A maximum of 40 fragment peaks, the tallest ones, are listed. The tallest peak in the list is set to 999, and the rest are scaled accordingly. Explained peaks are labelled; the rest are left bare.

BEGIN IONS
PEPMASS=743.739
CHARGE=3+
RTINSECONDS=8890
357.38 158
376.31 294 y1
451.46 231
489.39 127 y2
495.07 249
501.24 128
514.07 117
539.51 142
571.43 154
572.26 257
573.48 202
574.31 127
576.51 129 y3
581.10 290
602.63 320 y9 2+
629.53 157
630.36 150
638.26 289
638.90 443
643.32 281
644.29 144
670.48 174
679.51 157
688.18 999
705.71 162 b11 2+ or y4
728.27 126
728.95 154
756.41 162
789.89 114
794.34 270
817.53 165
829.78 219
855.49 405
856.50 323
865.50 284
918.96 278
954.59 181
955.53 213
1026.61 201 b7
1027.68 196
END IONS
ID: [TMT6plex]-VGPM[Oxidation]PWLGPQTDESIK[TMT6plex]
ID confidence: very likely, 90%
PTMs: a TMT 6/10/11-plex tag on the N-terminus, oxidation on M4 and a TMT 6/10/11-plex tag on K16
Intensity explained: 13%
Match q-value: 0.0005
Neutral mass: 2228.195 Da

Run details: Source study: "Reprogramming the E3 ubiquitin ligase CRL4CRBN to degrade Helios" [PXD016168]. Taxonomy: Homo sapiens. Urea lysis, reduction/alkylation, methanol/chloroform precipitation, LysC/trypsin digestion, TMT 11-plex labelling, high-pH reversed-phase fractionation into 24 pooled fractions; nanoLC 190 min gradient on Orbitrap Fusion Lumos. Experimental condition: run type: fraction series; strain: Jurkat; material: cells; health: T-cell acute lymphoblastic leukemia cell line; time: 4 hours; tmt channels: vehicle (DMSO) x3, ALV1 1 µM, ALV2 1 µM; fraction: 14. Proteolytic enzyme: trypsin. Spectra were recorded on Orbitrap Fusion Lumos using CID fragmentation. Fragment m/z values are accurate only to about 0.5.